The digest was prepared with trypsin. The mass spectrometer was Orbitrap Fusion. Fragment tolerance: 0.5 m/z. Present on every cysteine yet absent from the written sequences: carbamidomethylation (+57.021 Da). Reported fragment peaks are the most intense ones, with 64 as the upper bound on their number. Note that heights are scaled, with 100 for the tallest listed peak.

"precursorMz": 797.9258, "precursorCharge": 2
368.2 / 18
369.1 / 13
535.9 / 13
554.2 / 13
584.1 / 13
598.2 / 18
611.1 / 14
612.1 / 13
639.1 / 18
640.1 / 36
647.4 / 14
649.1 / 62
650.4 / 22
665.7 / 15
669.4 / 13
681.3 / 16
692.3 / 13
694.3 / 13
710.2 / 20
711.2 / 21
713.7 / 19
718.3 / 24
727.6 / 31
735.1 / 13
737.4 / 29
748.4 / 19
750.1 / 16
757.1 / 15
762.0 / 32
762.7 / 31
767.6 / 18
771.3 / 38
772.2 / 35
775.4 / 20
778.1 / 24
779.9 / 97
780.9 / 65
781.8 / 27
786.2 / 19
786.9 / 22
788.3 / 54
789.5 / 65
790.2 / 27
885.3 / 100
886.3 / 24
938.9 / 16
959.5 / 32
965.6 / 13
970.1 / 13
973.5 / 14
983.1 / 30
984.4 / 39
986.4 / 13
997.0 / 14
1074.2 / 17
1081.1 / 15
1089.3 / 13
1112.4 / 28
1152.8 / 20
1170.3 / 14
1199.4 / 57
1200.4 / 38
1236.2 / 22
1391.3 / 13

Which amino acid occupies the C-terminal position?
K (lysine).

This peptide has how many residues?
It has 15 residues.

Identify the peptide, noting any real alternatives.
* APNISQVNPADVLEK	99%

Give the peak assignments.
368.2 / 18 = a(4)
369.1 / 13 = unassigned
535.9 / 13 = unassigned
554.2 / 13 = unassigned
584.1 / 13 = unassigned
598.2 / 18 = unassigned
611.1 / 14 = b(6)
612.1 / 13 = unassigned
639.1 / 18 = unassigned
640.1 / 36 = unassigned
647.4 / 14 = unassigned
649.1 / 62 = unassigned
650.4 / 22 = unassigned
665.7 / 15 = unassigned
669.4 / 13 = unassigned
681.3 / 16 = unassigned
692.3 / 13 = b(7)-18
694.3 / 13 = unassigned
710.2 / 20 = b(7)
711.2 / 21 = unassigned
713.7 / 19 = y(13)^2
718.3 / 24 = unassigned
727.6 / 31 = unassigned
735.1 / 13 = unassigned
737.4 / 29 = unassigned
748.4 / 19 = unassigned
750.1 / 16 = unassigned
757.1 / 15 = unassigned
762.0 / 32 = unassigned
762.7 / 31 = y(14)^2
767.6 / 18 = unassigned
771.3 / 38 = y(7)
772.2 / 35 = unassigned
775.4 / 20 = unassigned
778.1 / 24 = unassigned
779.9 / 97 = unassigned
780.9 / 65 = unassigned
781.8 / 27 = unassigned
786.2 / 19 = unassigned
786.9 / 22 = unassigned
788.3 / 54 = unassigned
789.5 / 65 = unassigned
790.2 / 27 = unassigned
885.3 / 100 = y(8)
886.3 / 24 = y(8) 13C
938.9 / 16 = unassigned
959.5 / 32 = unassigned
965.6 / 13 = unassigned
970.1 / 13 = unassigned
973.5 / 14 = unassigned
983.1 / 30 = unassigned
984.4 / 39 = y(9)
986.4 / 13 = unassigned
997.0 / 14 = unassigned
1074.2 / 17 = unassigned
1081.1 / 15 = unassigned
1089.3 / 13 = b(11)-18
1112.4 / 28 = y(10)
1152.8 / 20 = unassigned
1170.3 / 14 = unassigned
1199.4 / 57 = y(11)
1200.4 / 38 = y(11) 13C
1236.2 / 22 = unassigned
1391.3 / 13 = unassigned

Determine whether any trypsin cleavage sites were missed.
None.

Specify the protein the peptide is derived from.
Rieske domain-containing protein (KP509_30G059000, A0A8T2R510), residues 78 to 92.

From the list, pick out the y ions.
y7, y8, y9, y10, y11, y13 and y14.